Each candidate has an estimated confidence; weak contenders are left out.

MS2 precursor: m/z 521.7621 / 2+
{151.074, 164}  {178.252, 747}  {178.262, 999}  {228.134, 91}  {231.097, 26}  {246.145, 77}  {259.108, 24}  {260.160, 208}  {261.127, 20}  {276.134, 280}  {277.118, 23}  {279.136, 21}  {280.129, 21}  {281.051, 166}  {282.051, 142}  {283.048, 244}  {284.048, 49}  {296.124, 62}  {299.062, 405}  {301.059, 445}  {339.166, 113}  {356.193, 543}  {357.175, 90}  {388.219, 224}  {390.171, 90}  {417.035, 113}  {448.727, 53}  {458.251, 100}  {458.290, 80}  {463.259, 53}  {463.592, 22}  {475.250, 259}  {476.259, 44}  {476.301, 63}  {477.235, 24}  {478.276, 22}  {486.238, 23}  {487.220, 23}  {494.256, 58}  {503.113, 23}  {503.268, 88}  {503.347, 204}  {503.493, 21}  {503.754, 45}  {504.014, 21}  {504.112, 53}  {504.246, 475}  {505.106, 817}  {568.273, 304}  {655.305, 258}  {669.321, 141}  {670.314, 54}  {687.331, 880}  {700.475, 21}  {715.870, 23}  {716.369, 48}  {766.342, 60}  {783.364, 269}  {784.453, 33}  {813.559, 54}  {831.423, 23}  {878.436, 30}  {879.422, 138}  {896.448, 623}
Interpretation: LNQPDSQLQ [99%]
PTMs: none | Error: +0.5 ppm | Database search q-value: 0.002 | Protein: Alpha-1-antitrypsin (SERPINA1, P01009) | Protein's organism: Homo sapiens | Residues the ladder does not order: L1-N2, P4-D5
Marked peaks: b2 at 228.134; y2 at 260.160; b3-NH3 at 339.166; b3 at 356.193; y3 at 388.219; y4 at 475.250; b5 at 568.273; b6 at 655.305; y6-H2O at 669.321; y6 at 687.331; b7-NH3 at 766.342; b7 at 783.364; b8-H2O at 878.436; b8-NH3 at 879.422; b8 at 896.448

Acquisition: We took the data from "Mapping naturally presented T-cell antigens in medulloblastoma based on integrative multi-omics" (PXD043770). The sample was prepared from Homo sapiens. Sample details: material: brain tumor tissue; clinical group: medulloblastoma; extract: HLA class I immunoprecipitation (W6/32). The peptides were not produced by a protease digestion step. Recorded with CID fragmentation (instrument: Orbitrap Fusion Lumos).